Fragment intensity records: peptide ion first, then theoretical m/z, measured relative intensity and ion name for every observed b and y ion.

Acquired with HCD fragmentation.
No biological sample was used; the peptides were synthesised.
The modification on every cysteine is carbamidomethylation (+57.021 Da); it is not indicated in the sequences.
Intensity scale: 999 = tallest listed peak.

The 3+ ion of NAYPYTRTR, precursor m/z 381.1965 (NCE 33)
peak_mz=397.219; ab=999; ann=y_6++ | peak_mz=478.751; ab=138; ann=y_7++ | peak_mz=348.693; ab=85; ann=y_5++ | peak_mz=175.119; ab=55; ann=y_1 | peak_mz=514.270; ab=51; ann=y_8++
peak_mz=696.379; ab=38; ann=y_5 | peak_mz=186.087; ab=33; ann=b_2 | peak_mz=533.315; ab=29; ann=y_4 | peak_mz=793.432; ab=27; ann=y_6 | peak_mz=276.167; ab=20; ann=y_2
peak_mz=267.161; ab=19; ann=y_4++ | peak_mz=349.151; ab=7; ann=b_3 | peak_mz=432.268; ab=6; ann=y_3 | peak_mz=216.638; ab=5; ann=y_3++ | peak_mz=484.235; ab=5; ann=b_8++

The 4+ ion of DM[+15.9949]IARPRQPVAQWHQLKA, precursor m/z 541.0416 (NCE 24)
peak_mz=541.282; ab=999; ann=b_9++ | peak_mz=610.978; ab=14; ann=b_15+++ | peak_mz=648.672; ab=13; ann=b_16+++ | peak_mz=690.364; ab=9; ann=b_12++ | peak_mz=691.371; ab=9; ann=b_17+++
peak_mz=568.291; ab=5; ann=b_14+++ | peak_mz=626.335; ab=5; ann=b_11++ | peak_mz=596.352; ab=5; ann=y_5 | peak_mz=783.404; ab=4; ann=b_13++ | peak_mz=459.293; ab=2; ann=y_4
peak_mz=492.756; ab=2; ann=b_8++ | peak_mz=298.679; ab=2; ann=y_5++ | peak_mz=590.816; ab=2; ann=b_10++ | peak_mz=417.892; ab=2; ann=b_11+++ | peak_mz=782.431; ab=2; ann=y_6
peak_mz=520.292; ab=1; ann=y_13+++ | peak_mz=428.727; ab=1; ann=b_7++ | peak_mz=391.719; ab=1; ann=y_6++ | peak_mz=218.150; ab=1; ann=y_2

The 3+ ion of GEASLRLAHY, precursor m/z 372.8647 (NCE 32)
peak_mz=187.071; ab=999; ann=b_2 | peak_mz=465.761; ab=958; ann=y_8++ | peak_mz=319.140; ab=901; ann=y_2 | peak_mz=430.243; ab=888; ann=y_7++ | peak_mz=182.081; ab=581; ann=y_1
peak_mz=859.478; ab=268; ann=y_7 | peak_mz=386.727; ab=258; ann=y_6++ | peak_mz=772.446; ab=191; ann=y_6 | peak_mz=330.185; ab=159; ann=y_5++ | peak_mz=659.362; ab=158; ann=y_5
peak_mz=503.261; ab=155; ann=y_4 | peak_mz=390.177; ab=142; ann=y_3 | peak_mz=258.108; ab=30; ann=b_3

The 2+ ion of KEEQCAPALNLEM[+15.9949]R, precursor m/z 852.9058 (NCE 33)
peak_mz=959.498; ab=999; ann=y_8 | peak_mz=746.314; ab=499; ann=b_6 | peak_mz=387.187; ab=344; ann=b_3 | peak_mz=1030.535; ab=293; ann=y_9 | peak_mz=175.119; ab=289; ann=y_1
peak_mz=1254.615; ab=288; ann=b_11 | peak_mz=322.154; ab=237; ann=y_2 | peak_mz=1190.566; ab=232; ann=y_10 | peak_mz=1383.657; ab=227; ann=b_12 | peak_mz=678.324; ab=185; ann=y_5
peak_mz=675.277; ab=174; ann=b_5 | peak_mz=515.246; ab=138; ann=b_4 | peak_mz=791.408; ab=117; ann=y_6 | peak_mz=451.197; ab=108; ann=y_3 | peak_mz=862.445; ab=107; ann=y_7
peak_mz=914.404; ab=83; ann=b_8 | peak_mz=564.281; ab=81; ann=y_4 | peak_mz=1318.624; ab=80; ann=y_11 | peak_mz=1027.488; ab=77; ann=b_9 | peak_mz=1141.531; ab=55; ann=b_10
peak_mz=1447.667; ab=53; ann=y_12 | peak_mz=843.367; ab=43; ann=b_7 | peak_mz=627.811; ab=26; ann=b_11++

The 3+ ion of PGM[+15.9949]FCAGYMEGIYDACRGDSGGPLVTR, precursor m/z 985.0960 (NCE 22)
peak_mz=673.336; ab=999; ann=y_13++ | peak_mz=1137.518; ab=922; ann=y_21++ | peak_mz=1173.036; ab=899; ann=y_22++ | peak_mz=1027.475; ab=702; ann=y_19++ | peak_mz=897.434; ab=654; ann=y_17++
peak_mz=1253.051; ab=511; ann=y_23++ | peak_mz=302.117; ab=491; ann=b_3 | peak_mz=1326.586; ab=445; ann=y_24++ | peak_mz=961.955; ab=432; ann=y_18++ | peak_mz=1160.421; ab=345; ann=b_10
peak_mz=449.185; ab=322; ann=b_4 | peak_mz=786.447; ab=322; ann=y_8 | peak_mz=680.253; ab=320; ann=b_6 | peak_mz=609.216; ab=292; ann=b_5 | peak_mz=812.381; ab=272; ann=y_15++
peak_mz=1109.007; ab=255; ann=y_20++ | peak_mz=1084.421; ab=239; ann=b_19++ | peak_mz=730.849; ab=176; ann=y_14++ | peak_mz=900.338; ab=168; ann=b_8 | peak_mz=958.495; ab=140; ann=y_10

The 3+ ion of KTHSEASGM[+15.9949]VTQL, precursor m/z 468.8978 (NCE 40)
peak_mz=399.691; ab=999; ann=b_8++ | peak_mz=132.102; ab=657; ann=y_1 | peak_mz=473.208; ab=533; ann=b_9++ | peak_mz=798.374; ab=490; ann=b_8 | peak_mz=945.409; ab=201; ann=b_9
peak_mz=367.209; ab=93; ann=b_3 | peak_mz=654.321; ab=88; ann=b_6 | peak_mz=260.160; ab=85; ann=y_2 | peak_mz=583.283; ab=63; ann=b_5 | peak_mz=371.180; ab=61; ann=b_7++
peak_mz=327.664; ab=57; ann=b_6++ | peak_mz=741.353; ab=56; ann=b_7 | peak_mz=454.241; ab=47; ann=b_4 | peak_mz=292.145; ab=44; ann=b_5++ | peak_mz=230.150; ab=40; ann=b_2
peak_mz=522.743; ab=34; ann=b_10++ | peak_mz=637.296; ab=34; ann=b_12++ | peak_mz=184.108; ab=28; ann=b_3++ | peak_mz=1044.478; ab=23; ann=b_10 | peak_mz=573.266; ab=17; ann=b_11++
peak_mz=227.624; ab=15; ann=b_4++

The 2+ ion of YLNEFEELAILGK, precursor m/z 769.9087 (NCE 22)
peak_mz=1262.663; ab=999; ann=y_11 | peak_mz=1019.577; ab=807; ann=y_9 | peak_mz=277.155; ab=758; ann=b_2 | peak_mz=317.218; ab=651; ann=y_3 | peak_mz=872.509; ab=642; ann=y_8
peak_mz=204.134; ab=572; ann=y_2 | peak_mz=631.835; ab=439; ann=y_11++ | peak_mz=520.240; ab=391; ann=b_4 | peak_mz=1148.620; ab=320; ann=y_10 | peak_mz=743.466; ab=296; ann=y_7
peak_mz=430.302; ab=284; ann=y_4 | peak_mz=391.198; ab=262; ann=b_3 | peak_mz=501.340; ab=250; ann=y_5 | peak_mz=1109.515; ab=213; ann=b_9 | peak_mz=1222.599; ab=197; ann=b_10
peak_mz=667.309; ab=175; ann=b_5 | peak_mz=614.424; ab=154; ann=y_6 | peak_mz=688.377; ab=134; ann=y_12++ | peak_mz=1335.683; ab=102; ann=b_11 | peak_mz=1038.478; ab=76; ann=b_8
peak_mz=796.351; ab=71; ann=b_6 | peak_mz=147.113; ab=63; ann=y_1 | peak_mz=925.394; ab=55; ann=b_7 | peak_mz=1375.747; ab=42; ann=y_12 | peak_mz=1392.705; ab=17; ann=b_12

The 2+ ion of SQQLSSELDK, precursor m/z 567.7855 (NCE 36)
peak_mz=216.098; ab=999; ann=b_2 | peak_mz=678.330; ab=952; ann=y_6 | peak_mz=791.415; ab=551; ann=y_7 | peak_mz=262.140; ab=451; ann=y_2 | peak_mz=375.224; ab=389; ann=y_3
peak_mz=919.473; ab=355; ann=y_8 | peak_mz=591.298; ab=332; ann=y_5 | peak_mz=344.156; ab=295; ann=b_3 | peak_mz=147.113; ab=204; ann=y_1 | peak_mz=504.266; ab=152; ann=y_4
peak_mz=457.241; ab=43; ann=b_4 | peak_mz=339.669; ab=13; ann=y_6++ | peak_mz=396.211; ab=5; ann=y_7++

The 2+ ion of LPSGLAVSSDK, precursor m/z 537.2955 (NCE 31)
peak_mz=480.753; ab=999; ann=y_10++ | peak_mz=863.447; ab=451; ann=y_9 | peak_mz=776.415; ab=183; ann=y_8 | peak_mz=960.500; ab=155; ann=y_10 | peak_mz=606.309; ab=148; ann=y_6
peak_mz=436.204; ab=96; ann=y_4 | peak_mz=211.144; ab=87; ann=b_2 | peak_mz=535.272; ab=68; ann=y_5 | peak_mz=355.198; ab=59; ann=b_4 | peak_mz=147.113; ab=36; ann=y_1
peak_mz=719.393; ab=36; ann=y_7 | peak_mz=349.172; ab=24; ann=y_3 | peak_mz=298.176; ab=21; ann=b_3 | peak_mz=262.140; ab=18; ann=y_2 | peak_mz=468.282; ab=15; ann=b_5
peak_mz=539.319; ab=12; ann=b_6 | peak_mz=638.387; ab=12; ann=b_7 | peak_mz=927.478; ab=8; ann=b_10 | peak_mz=360.200; ab=3; ann=y_7++ | peak_mz=432.227; ab=3; ann=y_9++

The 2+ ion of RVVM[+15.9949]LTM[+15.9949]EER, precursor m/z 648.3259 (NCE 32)
peak_mz=304.162; ab=999; ann=y_2 | peak_mz=175.119; ab=456; ann=y_1 | peak_mz=992.490; ab=213; ann=b_8 | peak_mz=1121.533; ab=105; ann=b_9 | peak_mz=355.245; ab=67; ann=b_3
peak_mz=716.412; ab=65; ann=b_6 | peak_mz=1139.543; ab=57; ann=y_9 | peak_mz=615.365; ab=32; ann=b_5 | peak_mz=863.448; ab=29; ann=b_7 | peak_mz=1040.475; ab=22; ann=y_8
peak_mz=256.177; ab=21; ann=b_2